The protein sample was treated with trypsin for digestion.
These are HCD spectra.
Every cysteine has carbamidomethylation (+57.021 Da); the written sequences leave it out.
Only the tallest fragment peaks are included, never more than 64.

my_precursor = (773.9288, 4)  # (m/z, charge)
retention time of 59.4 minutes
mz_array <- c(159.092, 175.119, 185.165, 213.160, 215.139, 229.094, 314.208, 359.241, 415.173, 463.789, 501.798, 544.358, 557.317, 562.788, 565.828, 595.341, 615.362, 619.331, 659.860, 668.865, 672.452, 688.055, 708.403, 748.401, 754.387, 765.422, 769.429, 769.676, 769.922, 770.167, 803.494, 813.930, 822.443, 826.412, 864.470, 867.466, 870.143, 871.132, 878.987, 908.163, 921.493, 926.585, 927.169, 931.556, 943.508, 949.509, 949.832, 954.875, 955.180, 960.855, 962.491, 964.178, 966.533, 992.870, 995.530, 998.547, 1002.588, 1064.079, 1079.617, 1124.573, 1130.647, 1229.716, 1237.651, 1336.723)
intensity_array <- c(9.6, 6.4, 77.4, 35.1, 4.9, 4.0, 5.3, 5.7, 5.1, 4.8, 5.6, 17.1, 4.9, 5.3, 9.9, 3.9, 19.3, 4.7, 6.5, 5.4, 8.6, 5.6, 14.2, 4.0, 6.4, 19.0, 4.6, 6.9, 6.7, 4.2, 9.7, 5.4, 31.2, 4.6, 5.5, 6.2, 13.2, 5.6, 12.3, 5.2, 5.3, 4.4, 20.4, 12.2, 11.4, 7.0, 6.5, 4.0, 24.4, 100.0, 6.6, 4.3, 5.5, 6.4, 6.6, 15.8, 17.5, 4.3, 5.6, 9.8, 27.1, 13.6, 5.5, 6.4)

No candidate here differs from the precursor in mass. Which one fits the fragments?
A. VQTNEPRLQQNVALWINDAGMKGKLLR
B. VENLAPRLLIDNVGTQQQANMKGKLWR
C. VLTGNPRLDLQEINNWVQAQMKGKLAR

Final answer: C, VLTGNPRLDLQEINNWVQAQMKGKLAR. Count of matched b and y ions: 3 for A, 4 for B and 29 for C.

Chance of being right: 99%
Assigned peaks: 159.092 (immonium W), 175.119 (y1), 185.165 (a2), 213.160 (b2), 215.139 (int. LT), 229.094 (int. NN), 314.208 (b3), 359.241 (y3), 415.173 (int. NNW), 501.798 (y9(2+)), 544.358 (y5), 557.317 (y10-17(2+)), 565.828 (y10(2+)), 595.341 (b11-18(2+)), 615.362 (y11(2+)), 659.860 (b12-18(2+)), 668.865 (b12(2+)), 672.452 (y6), 708.403 (y12(2+)), 765.422 (y13(2+)), 769.429 (precursor-18(4+)), 769.676 (precursor-17(4+)), 769.922 (precursor-17(4+) isotope), 770.167 (precursor-17(4+) 2nd isotope), 803.494 (y7), 813.930 (y14-17(2+)), 822.443 (y14(2+)), 870.143 (y22(3+)), 878.987 (y15(2+)), 908.163 (y23(3+)), 927.169 (y24(3+)), 931.556 (y8), 943.508 (y16(2+)), 949.509 (b9-17), 960.855 (y25(3+)), 966.533 (b9), 998.547 (y26(3+)), 1002.588 (y9), 1064.079 (y18(2+)), 1079.617 (b10), 1130.647 (y10), 1229.716 (y11), 1336.723 (b12)